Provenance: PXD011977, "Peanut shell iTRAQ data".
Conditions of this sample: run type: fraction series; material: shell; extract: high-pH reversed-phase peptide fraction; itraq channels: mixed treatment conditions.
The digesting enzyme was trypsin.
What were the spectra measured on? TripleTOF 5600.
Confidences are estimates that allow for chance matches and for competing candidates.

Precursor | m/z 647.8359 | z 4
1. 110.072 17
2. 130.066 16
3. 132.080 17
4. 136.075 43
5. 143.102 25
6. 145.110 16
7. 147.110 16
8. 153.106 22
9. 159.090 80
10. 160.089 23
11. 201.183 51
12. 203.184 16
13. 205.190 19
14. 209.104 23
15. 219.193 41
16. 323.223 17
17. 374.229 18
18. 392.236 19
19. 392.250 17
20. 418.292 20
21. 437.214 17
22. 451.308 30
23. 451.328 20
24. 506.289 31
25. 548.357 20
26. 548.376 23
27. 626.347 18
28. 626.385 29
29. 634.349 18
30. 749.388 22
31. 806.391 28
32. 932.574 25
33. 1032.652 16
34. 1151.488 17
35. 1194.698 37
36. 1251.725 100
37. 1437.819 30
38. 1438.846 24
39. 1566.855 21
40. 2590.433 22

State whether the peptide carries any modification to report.
Yes. Modification(s): an iTRAQ 8-plex tag on the N-terminus and an iTRAQ 8-plex tag on K17.

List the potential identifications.
[iTRAQ8plex]-SNQDGSEEWGYVEVRPK[iTRAQ8plex] 99%

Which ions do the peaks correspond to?
y8: 1251.725
imm(W): 159.090
imm(Y): 136.075
y7: 1194.698
b2: 506.289
y9: 1437.819
b5: 806.391
y5: 932.574
y2: 548.376
y10: 1566.855
b3: 634.349
b1: 392.250

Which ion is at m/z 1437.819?
What appears at m/z 1437.819 is y9, namely the last 9 residues (WGYVEVRPK), charge 1+.